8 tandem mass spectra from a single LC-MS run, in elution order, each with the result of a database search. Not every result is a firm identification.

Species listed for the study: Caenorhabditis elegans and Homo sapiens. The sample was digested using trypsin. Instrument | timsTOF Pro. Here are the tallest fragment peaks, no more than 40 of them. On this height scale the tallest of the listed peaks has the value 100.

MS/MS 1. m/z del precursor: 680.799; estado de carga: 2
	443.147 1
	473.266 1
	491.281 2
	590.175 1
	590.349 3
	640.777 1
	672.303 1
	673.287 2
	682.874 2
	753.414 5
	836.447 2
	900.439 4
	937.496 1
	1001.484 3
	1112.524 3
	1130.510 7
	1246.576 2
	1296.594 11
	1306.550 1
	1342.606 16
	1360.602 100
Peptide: DDETM[+15.9949]YVESKK (confidence 0.90)
Calculated monoisotopic mass: 1359.5864 Da; Explained intensity: 15%; Taxon: Homo sapiens; Observed mass: 1359.583 Da
Fragment ions:
y6	753.414
y7	900.439
y5	590.349
y9-H2O	1112.524
y8	1001.484
y4	491.281
y7-CH4SO	836.447
y4-H2O	473.266
b4-H2O	443.147
y8-CH4SO	937.496
b5-H2O	590.175

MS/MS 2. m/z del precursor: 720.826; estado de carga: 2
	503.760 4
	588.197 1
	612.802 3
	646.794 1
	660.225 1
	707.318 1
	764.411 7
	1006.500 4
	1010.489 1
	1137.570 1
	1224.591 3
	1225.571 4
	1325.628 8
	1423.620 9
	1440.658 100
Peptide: DTSMGNASSGMVRK (confidence 0.90)
Calculated monoisotopic mass: 1439.6497 Da; Explained intensity: 89%; Taxon: Homo sapiens; Observed mass: 1439.637 Da
Fragment ions:
precursor	1440.658
y13	1325.628
y7	764.411
y10++	503.760
y10	1006.500
y12	1224.591
y12++	612.802
b6-H2O	588.197
b7-NH3	660.225
y11	1137.570

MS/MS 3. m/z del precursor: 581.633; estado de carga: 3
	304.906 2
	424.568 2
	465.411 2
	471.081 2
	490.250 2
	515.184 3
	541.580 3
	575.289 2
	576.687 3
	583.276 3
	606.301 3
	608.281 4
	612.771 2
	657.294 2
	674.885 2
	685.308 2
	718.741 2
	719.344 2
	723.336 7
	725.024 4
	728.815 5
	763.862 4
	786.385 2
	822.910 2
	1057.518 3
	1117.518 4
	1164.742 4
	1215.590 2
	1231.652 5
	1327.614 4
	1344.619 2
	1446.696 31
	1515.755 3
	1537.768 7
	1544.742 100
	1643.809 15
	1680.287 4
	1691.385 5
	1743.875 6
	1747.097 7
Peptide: VVVTEVKEEDAFYSK (confidence 0.90)
Calculated monoisotopic mass: 1741.8774 Da; Explained intensity: 49%; Taxon: Homo sapiens; Observed mass: 1741.877 Da
Fragment ions:
y13	1544.742
y14	1643.809
y12++	723.336
y13-H2O++	763.862
y11-NH3	1327.614
y11	1344.619
y10	1215.590

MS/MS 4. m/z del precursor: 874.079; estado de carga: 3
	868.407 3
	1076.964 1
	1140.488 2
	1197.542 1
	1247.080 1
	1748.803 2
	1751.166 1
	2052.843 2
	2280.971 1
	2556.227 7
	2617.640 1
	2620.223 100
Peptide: KVIQVDEM[+15.9949]IVEEEEEEENERK (confidence 0.60)
Observed mass: 2619.215 Da
Fragment ions:
precursor	2620.223
precursor-NH3+++	868.407
y16	2052.843
y18++	1140.488

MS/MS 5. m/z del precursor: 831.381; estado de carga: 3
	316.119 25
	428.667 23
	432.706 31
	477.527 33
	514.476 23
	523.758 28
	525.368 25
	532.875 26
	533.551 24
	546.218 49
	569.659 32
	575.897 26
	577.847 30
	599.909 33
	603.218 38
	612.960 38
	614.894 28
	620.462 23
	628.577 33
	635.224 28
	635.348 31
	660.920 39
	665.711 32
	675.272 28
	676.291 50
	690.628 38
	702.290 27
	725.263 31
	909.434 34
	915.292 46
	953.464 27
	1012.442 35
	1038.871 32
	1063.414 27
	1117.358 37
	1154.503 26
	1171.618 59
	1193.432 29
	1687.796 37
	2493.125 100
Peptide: KVIQVDEM[+15.9949]IVEEEEEEENER (confidence 0.60)
Observed mass: 2491.121 Da
Fragment ions:
b10	1171.618
y5	676.291
b14	1687.796
y8	1063.414

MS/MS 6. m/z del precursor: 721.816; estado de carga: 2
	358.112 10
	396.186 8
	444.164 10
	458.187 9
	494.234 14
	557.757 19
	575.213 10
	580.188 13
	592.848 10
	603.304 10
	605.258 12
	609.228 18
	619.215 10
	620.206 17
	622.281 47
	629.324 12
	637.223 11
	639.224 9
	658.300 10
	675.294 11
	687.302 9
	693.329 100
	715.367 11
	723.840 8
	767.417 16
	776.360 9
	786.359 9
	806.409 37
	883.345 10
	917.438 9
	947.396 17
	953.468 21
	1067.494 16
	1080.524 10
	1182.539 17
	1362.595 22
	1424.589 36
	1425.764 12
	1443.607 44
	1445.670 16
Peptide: EMDNFLAQM[+15.9949]EAK (confidence 0.99)
Calculated monoisotopic mass: 1441.6218 Da; Explained intensity: 49%; Taxon: Homo sapiens; Observed mass: 1441.617 Da
Fragment ions:
y6	693.329
y5	622.281
y7	806.409
y8	953.468
a5	609.228
b5-NH3	620.206
y10	1182.539
y9	1067.494
y4	494.234
y5-NH3	605.258
y6-CH4SO	629.324
b5	637.223
b3-H2O	358.112
b5-H2O	619.215

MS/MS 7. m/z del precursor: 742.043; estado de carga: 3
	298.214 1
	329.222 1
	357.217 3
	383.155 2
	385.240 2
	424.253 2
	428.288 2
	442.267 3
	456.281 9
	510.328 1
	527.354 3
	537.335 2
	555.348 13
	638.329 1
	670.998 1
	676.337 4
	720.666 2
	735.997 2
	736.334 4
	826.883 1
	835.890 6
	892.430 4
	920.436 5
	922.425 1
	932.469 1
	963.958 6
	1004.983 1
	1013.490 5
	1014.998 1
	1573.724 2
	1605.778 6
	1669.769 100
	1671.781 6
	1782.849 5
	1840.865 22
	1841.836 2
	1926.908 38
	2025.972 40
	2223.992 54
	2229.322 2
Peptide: VVVSGLPPSGSWQDLKDHM[+15.9949]R (confidence 0.90)
Calculated monoisotopic mass: 2223.1106 Da; Explained intensity: 64%; Taxon: Homo sapiens; Observed mass: 2223.107 Da
Fragment ions:
y14	1669.769
y18	2025.972
y17	1926.908
b6	555.348
y17++	963.958
y14-CH4SO	1605.778
y18++	1013.490
y15	1782.849
y16++	920.436
b5	442.267
a6	527.354
b6-H2O	537.335
b5-H2O	424.253
b4	385.240
y18-NH3++	1004.983
b3	298.214
y14-NH3++	826.883

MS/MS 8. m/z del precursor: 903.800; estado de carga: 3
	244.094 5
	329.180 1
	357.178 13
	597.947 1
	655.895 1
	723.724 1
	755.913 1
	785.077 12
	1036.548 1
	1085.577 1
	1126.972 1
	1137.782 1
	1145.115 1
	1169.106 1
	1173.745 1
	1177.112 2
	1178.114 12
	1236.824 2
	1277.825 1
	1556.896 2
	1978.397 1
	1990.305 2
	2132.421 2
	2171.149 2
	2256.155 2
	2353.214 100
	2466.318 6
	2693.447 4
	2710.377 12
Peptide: DQIPSPGLM[+15.9949]VFPKPVTALEYTFSR (confidence 0.60)
Observed mass: 2708.378 Da
Fragment ions:
y21	2353.214
b3	357.178
y21+++	785.077
y22	2466.318
b2	244.094
y21++	1177.112
y20	2256.155
y21-CH4SO++	1145.115
y18++	1036.548
a3	329.180